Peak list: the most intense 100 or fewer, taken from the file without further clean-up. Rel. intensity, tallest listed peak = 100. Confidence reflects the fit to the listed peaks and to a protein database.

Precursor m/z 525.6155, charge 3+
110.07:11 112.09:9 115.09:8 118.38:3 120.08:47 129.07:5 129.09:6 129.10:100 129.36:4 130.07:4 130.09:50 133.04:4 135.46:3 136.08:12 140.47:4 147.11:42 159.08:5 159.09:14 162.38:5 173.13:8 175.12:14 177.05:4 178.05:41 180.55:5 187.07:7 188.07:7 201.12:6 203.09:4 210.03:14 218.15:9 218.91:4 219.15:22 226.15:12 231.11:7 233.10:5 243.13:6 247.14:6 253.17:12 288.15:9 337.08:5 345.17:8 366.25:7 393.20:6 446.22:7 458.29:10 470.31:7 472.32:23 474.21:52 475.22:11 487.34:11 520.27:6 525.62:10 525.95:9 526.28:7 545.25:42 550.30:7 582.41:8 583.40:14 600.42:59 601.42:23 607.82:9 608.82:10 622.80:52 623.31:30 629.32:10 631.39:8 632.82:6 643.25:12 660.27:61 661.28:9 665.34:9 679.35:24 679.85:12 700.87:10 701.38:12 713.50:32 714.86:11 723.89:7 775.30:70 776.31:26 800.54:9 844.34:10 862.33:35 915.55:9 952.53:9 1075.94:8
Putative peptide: RMGEADDSLLRLAK
Probability: 99%
Other candidates: none found
Mods: none
Molecular formula: C65H115N21O22S
Calculated mass: 1573.8246 Da
Species: Salmo salar
Explained peaks:
147.11,y1
218.15,y2
487.34,y4
600.42,y5
713.50,y6
800.54,y7
915.55,y8
458.29,y8 2+
288.15,b2
345.17,b3
474.21,b4
545.25,b5
660.27,b6
775.30,b7
862.33,b8
622.80,b11 2+
679.35,b12 2+
714.86,b13 2+
129.10,y1-H2O
130.09,y1-NH3
201.12,y2-NH3
470.31,y4-NH3
583.40,y5-NH3
700.87,y13-H2O 2+
643.25,b6-NH3
844.34,b8-H2O
446.22,a4
525.62,precursor 3+
159.08,int GE-CO
187.07,int GE
112.09,imm. R-NH3
475.22,b4 isotope
525.95,precursor 3+ isotope
526.28,precursor 3+ 2nd isotope
601.42,y5 isotope
623.31,b11 2+ isotope
661.28,b6 isotope
679.85,b12 2+ isotope
776.31,b7 isotope

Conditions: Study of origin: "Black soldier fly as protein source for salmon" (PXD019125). Organism: Salmo salar. Skin mucus soluble protein (20 µg in PBS, pH 8 with ammonium bicarbonate) digested with trypsin overnight; nanoLC (Ultimate 3000) coupled to Q Exactive LC-MS/MS; MaxQuant label-free (MaxLFQ) quantification against salmon proteome. Sample details: material: skin mucus; time: 7 weeks of feeding. Protease for the digest: trypsin. MS instrument: Q Exactive | fragmentation: HCD.